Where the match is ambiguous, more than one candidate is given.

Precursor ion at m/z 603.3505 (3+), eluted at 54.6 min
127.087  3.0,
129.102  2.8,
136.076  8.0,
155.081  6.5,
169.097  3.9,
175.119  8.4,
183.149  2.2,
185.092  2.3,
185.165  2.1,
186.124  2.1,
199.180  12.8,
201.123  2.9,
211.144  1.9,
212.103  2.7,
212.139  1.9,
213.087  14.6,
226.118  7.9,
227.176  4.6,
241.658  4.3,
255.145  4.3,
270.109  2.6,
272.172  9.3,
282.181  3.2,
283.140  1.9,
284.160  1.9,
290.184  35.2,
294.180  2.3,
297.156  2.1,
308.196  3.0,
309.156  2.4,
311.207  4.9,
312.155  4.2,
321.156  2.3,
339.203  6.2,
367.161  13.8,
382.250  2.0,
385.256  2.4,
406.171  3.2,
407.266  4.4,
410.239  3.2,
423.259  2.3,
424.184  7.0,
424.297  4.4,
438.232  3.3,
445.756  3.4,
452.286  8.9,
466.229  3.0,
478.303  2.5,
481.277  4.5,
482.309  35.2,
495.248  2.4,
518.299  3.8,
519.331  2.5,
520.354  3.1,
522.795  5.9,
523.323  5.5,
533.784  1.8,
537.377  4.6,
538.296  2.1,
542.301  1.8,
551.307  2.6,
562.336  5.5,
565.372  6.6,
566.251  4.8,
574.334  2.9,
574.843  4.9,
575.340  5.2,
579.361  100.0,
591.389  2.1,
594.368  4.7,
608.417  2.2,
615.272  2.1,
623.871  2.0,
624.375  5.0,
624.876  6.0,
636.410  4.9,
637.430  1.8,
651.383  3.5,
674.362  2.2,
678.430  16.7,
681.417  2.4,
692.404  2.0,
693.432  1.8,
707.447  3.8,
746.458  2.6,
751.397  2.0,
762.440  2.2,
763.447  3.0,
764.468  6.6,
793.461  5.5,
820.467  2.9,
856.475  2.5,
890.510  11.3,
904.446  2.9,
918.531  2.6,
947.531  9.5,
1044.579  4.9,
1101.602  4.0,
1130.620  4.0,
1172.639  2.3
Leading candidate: LLGPALAAGPGPDVPPLPR
How sure: confident, 99%
Competing matches: nothing close
Modifications: none | Molecular formula: C84H138N22O22 | Calculated monoisotopic mass: 1807.0356 Da | Mass error: -3.3 ppm | Explained intensity: 74% | Cleavages seen: 15 of 18 | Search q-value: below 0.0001 | From protein: CHAD domain-containing protein (FRAAL0601, Q0RT28) | Residues: 206-224 | Taxon: Frankia alni | Residues the ladder does not order: G3-A5
Fragment matches: 127.087 [GP-CO internal], 155.081 [GP internal], 169.097 [PA internal], 175.119 [y1], 183.149 [PL-CO internal], 185.092 [PD-CO internal], 199.180 [a2], 211.144 [PL internal], 212.103 [GPG internal], 213.087 [PD internal], 226.118 [GPA internal], 227.176 [b2], 241.658 [y4++], 255.145 [y2-NH3], 270.109 [GPD internal], 272.172 [y2], 282.181 [PAL internal], 283.140 [AGPG internal], 290.184 [y5++], 294.180 [VPP internal], 297.156 [AAGP internal], 308.196 [PPL internal], 309.156 [GPGP internal], 312.155 [PDV internal], 339.203 [LGPA internal], 367.161 [PGPD internal], 385.256 [y3], 407.266 [VPPL internal], 445.756 [y8++], 452.286 [b5], 466.229 [PGPDV internal], 481.277 [PALAAG internal], 482.309 [y4], 522.795 [y10++], 537.377 [a6], 542.301 [y11-H2O++], 551.307 [y11++], 562.336 [y5-NH3], 565.372 [b6], 579.361 [y5], 608.417 [a7], 636.410 [b7], 678.430 [y6], 707.447 [b8], 746.458 [b9-H2O], 764.468 [b9], 793.461 [y7], 890.510 [y8], 947.531 [y9], 1044.579 [y10], 1101.602 [y11], 1130.620 [b13], 1172.639 [y12]

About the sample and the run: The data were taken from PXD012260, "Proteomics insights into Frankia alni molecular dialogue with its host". The biological source of the sample is Frankia alni ACN14a. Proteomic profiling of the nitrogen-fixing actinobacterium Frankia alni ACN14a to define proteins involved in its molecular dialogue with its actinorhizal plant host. The sample: strain: ACN14a. The enzyme used for digestion was trypsin. MS used: Q Exactive.